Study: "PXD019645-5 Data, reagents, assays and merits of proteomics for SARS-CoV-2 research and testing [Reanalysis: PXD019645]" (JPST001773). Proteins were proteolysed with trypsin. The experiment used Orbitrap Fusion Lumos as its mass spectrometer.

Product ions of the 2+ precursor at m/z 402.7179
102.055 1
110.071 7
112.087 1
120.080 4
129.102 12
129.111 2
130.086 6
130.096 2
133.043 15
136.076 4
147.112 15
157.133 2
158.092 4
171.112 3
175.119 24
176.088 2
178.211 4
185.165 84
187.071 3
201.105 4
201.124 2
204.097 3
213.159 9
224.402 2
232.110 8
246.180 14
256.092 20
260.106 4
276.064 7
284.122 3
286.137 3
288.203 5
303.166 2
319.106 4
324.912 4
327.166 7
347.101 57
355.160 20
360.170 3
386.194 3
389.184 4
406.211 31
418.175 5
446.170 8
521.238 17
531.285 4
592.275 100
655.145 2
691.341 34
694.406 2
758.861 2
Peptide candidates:
1. LVADC(+57.02)VK - almost certain, 99%
PTMs: carbamidomethylation on C5; Calculated monoisotopic mass: 803.4211 Da; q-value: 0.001; Order not fixed by the main ion series: none
Labelled peaks: y1 at 147.112 | y2 at 246.180 | y3 at 406.211 | y4 at 521.238 | y5 at 592.275 | y6 at 691.341 | b2 at 213.159 | y1-H2O at 129.102 | y1-NH3 at 130.086 | y3-NH3 at 389.184 | a2 at 185.165 | internal VA at 171.112 | internal AD at 187.071 | internal C(+57.02)V-CO at 232.110 | internal C(+57.02)V at 260.106 | internal DC(+57.02) at 276.064 | internal VAD at 286.137 | internal ADC(+57.02) at 347.101 | internal VADC(+57.02) at 446.170 | C(cam) immonium at 133.043